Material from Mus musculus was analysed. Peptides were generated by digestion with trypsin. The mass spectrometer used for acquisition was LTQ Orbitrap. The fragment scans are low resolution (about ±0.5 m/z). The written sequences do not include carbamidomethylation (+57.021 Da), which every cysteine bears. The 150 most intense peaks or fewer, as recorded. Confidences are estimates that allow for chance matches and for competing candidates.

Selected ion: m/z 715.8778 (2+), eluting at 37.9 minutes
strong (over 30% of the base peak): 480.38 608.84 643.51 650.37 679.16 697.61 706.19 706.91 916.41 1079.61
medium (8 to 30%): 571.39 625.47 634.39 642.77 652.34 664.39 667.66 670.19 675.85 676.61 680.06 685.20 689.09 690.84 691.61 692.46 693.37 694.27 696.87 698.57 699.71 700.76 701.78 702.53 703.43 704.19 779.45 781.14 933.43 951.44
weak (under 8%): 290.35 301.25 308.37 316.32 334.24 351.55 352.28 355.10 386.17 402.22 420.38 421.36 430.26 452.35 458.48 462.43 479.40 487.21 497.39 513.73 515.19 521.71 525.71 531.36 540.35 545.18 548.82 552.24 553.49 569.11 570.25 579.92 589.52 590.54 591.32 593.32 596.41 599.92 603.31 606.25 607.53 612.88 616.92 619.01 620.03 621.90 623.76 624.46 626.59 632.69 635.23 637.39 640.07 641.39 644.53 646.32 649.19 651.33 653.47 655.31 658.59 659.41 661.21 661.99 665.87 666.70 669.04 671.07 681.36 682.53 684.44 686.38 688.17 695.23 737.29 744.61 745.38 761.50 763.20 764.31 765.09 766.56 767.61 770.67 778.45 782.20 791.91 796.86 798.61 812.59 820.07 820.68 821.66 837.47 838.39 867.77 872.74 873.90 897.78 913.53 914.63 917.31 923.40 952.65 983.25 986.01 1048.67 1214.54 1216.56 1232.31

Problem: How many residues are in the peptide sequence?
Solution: Residues: 12.

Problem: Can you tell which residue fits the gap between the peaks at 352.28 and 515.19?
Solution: For a gap of 162.91, the match is tyrosine (Y), with residue mass 163.06.

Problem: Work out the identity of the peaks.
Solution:
y4+	480.38
y5+ +L	593.32
y6+ +G	650.37
y7+ +E	779.45
y8+ +H	916.41
y9+ +Y	1079.61
y10+ +H	1216.56
y10++	608.84
b3+ +LTH	352.28
b4+ +Y	515.19
b5+ +H	652.34
b6+ +E	781.14
b7+ +G	838.39
b8+ +L	951.44
y7-H2O+	761.50
b3-H2O+	334.24
b5-H2O+	634.39
b8-H2O+	933.43
a4+	487.21
precursor-H2O++	706.91
b5-H2O+ 13C	635.23
y6+ 13C	651.33
b5+ 13C	653.47
b6+ 13C	782.20
y8+ 13C	917.31

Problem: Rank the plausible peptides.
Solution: LTHYHEGLPTTR[Label:13C(6)] (confident, 99%)

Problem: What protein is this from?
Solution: Multifunctional procollagen lysine hydroxylase and glycosyltransferase LH3 (Plod3, Q9R0E1), residues 718 to 729.

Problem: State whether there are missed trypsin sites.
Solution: There are none.